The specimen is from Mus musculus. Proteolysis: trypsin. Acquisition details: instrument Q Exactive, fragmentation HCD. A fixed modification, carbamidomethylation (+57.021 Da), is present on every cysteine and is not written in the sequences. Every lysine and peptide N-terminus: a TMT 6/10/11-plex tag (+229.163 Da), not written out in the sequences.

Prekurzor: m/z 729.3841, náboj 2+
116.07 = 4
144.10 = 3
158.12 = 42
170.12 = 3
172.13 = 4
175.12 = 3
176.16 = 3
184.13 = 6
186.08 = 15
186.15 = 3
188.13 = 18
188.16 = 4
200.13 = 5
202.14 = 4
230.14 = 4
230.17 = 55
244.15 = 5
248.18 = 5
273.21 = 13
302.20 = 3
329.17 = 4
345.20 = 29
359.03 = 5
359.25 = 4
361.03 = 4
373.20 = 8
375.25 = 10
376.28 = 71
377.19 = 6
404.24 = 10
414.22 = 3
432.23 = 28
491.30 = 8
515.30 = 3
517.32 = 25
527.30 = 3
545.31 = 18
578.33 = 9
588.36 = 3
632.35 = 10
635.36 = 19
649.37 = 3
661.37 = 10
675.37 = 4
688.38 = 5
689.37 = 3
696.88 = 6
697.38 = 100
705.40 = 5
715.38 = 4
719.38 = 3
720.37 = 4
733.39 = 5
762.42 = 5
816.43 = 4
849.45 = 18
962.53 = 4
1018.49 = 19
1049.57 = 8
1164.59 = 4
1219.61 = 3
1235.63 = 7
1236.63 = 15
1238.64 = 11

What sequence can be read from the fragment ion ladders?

Since the precursor at m/z 729.3841 has charge 2+, its neutral mass is 1456.754 Da.

Here is the y series, read from the C-terminus and starting from water plus a proton (19.018):
y1 376.28: +357.26 = K(+229.16)
y2 491.30: +115.02 = D
y3 578.33: +87.03 = S
MH+ - last y ion: 879.43 = a gap, left open

b series read N-terminus first; origin at a proton (1.007):
b1 345.20: +344.19 = D with the terminal +229.16
b2 432.23: +87.03 = S
b3 545.31: +113.08 = L/I
b4 632.35: +87.04 = S
b5 733.39: +101.04 = T

Joining the ladders at b 733.39 and y 578.33: 147.05 = M(+15.99)

Peptide matched to the spectrum: DSISTM(ox)SDK, computed mass 1456.749 Da. These steps cannot tell L from I.

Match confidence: 0.99
Identified fragments: {"y1 +K": 376.28, "y2 +D": 491.30, "y3 +S": 578.33, "b1 +D": 345.20, "b2 +S": 432.23, "b3 +I": 545.31, "b4 +S": 632.35, "b5 +T": 733.39, "y1-NH3": 359.25, "y4-CH4SO": 661.37, "y5-CH4SO": 762.42, "y6-CH4SO": 849.45, "y7-CH4SO": 962.53, "y8-CH4SO": 1049.57, "b2-H2O": 414.22, "b3-H2O": 527.30, "b5-H2O": 715.38, "b6-CH4SO": 816.43, "b8-CH4SO": 1018.49, "a2": 404.24, "a3": 517.32, "a5": 705.40, "precursor-CH4SO^2": 697.38, "precursor-H2O^2": 720.37, "cleaved tag": 230.17}